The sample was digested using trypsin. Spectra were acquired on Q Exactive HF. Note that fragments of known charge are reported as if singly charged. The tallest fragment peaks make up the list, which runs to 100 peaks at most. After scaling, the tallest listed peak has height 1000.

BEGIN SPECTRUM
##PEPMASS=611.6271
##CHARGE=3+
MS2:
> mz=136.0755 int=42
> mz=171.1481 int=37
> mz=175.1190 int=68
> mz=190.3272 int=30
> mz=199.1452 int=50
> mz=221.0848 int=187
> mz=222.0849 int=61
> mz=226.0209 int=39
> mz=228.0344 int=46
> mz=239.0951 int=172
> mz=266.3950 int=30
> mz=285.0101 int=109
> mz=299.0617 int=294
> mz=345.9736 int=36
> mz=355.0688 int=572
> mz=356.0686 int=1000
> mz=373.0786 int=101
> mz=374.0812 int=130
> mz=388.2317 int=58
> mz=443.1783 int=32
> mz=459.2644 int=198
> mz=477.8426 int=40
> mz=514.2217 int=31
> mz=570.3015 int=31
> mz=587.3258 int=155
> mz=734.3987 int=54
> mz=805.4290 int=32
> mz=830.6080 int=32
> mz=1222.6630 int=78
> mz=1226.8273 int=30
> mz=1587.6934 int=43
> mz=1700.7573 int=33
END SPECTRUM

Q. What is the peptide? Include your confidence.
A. VVEEEPSEEAFQAAAAR, 99%

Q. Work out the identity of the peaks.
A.
a2: 171.1481
y1: 175.1190
b2: 199.1452
y4: 388.2317
y5: 459.2644
y6-NH3: 570.3015
y6: 587.3258
y7: 734.3987
y8: 805.4290
b15: 1587.6934

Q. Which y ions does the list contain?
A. y1, y4, y5, y6, y7 and y8.